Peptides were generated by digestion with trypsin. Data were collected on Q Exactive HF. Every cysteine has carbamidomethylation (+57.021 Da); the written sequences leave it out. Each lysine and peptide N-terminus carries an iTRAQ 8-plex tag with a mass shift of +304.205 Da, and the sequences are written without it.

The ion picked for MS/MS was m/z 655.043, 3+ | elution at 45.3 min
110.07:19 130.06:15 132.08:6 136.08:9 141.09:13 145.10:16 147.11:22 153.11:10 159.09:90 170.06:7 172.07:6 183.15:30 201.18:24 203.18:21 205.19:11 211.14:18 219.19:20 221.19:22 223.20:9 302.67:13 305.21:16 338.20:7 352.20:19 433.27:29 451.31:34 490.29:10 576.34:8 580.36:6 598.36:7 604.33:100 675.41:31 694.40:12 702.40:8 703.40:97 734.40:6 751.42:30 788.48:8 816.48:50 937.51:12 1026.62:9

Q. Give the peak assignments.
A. y1 451.31 | y2 580.36 | y3 694.40 | y4 751.42 | y5 937.51 | b1 433.27 | b2 490.29 | b3 604.33 | b4 703.40 | b5 816.48 | b7 1026.62 | y4-NH3 734.40 | a3 576.34 | a4 675.41 | a5 788.48 | internal GN 172.07 | internal LP-CO 183.15 | internal LP 211.14 | Imm-W 159.09 | whole tag 305.21

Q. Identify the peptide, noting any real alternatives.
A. QGNVLPLWGNEK
Probability: 99%
Other contenders: none

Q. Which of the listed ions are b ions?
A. b1, b2, b3, b4, b5 and b7.

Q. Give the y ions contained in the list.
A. y1, y2, y3, y4 and y5.